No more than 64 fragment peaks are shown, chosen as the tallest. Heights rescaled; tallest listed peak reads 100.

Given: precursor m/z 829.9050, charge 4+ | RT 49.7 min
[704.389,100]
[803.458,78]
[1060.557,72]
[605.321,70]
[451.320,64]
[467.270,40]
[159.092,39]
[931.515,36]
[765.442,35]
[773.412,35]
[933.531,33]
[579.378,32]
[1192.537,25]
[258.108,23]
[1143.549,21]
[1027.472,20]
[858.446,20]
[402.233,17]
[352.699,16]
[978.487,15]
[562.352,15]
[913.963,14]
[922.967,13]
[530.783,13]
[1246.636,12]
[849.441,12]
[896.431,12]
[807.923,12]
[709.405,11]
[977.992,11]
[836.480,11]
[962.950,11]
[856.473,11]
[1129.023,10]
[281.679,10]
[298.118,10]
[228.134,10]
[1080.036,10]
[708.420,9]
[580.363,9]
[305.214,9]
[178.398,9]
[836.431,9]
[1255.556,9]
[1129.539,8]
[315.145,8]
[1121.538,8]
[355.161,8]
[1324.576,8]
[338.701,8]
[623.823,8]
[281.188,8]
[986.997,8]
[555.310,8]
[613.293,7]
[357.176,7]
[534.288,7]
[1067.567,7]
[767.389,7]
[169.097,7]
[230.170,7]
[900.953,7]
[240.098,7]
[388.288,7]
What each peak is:
- 159.092: imm(W)
- 169.097: int. PA
- 228.134: int. VQ
- 240.098: int. QE-18
- 258.108: int. QE
- 281.679: y2-17(2+)
- 305.214: whole tag
- 315.145: int. WQ
- 355.161: int. EPAG
- 357.176: int. VQE
- 451.320: y1
- 467.270: y6(2+)
- 562.352: y2-17
- 579.378: y2
- 605.321: b3
- 613.293: int. PTREE
- 704.389: b4
- 708.420: y3
- 765.442: y4
- 773.412: y11(2+)
- 803.458: b5
- 807.923: y12-98(2+)
- 836.480: y5
- 858.446: y13-98(2+)
- 922.967: y14-98(2+)
- 931.515: b6
- 933.531: y6
- 962.950: y14-18(2+)
- 986.997: y15-98(2+)
- 1027.472: y15-17(2+)
- 1060.557: b7
- 1080.036: y16-98(2+)
- 1129.023: y16(2+)
- 1143.549: b17-98(2+)
- 1192.537: b17(2+)
- 1246.636: b8
Candidate: (+304.21)-GQDVVQEWQETS(+79.97)PTREEPAGEQK(+304.21)
How sure: 98%
Molecular formula: C126[13C]14H221N34[15N]4O52P
Calculated monoisotopic mass: 3315.5906 Da
Share of listed intensity explained: 77%
Neutral mass: 3315.591 Da
Order not fixed by the main ion series: G1-D3, Q9-S12, P13-E17

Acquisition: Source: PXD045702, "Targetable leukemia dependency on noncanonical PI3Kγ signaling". The sample under study is from Homo sapiens. Conditions of this sample: extract: phosphopeptide enrichment (Fe-NTA). The digestion used trypsin. Spectra from Orbitrap Fusion Lumos, fragmentation method HCD.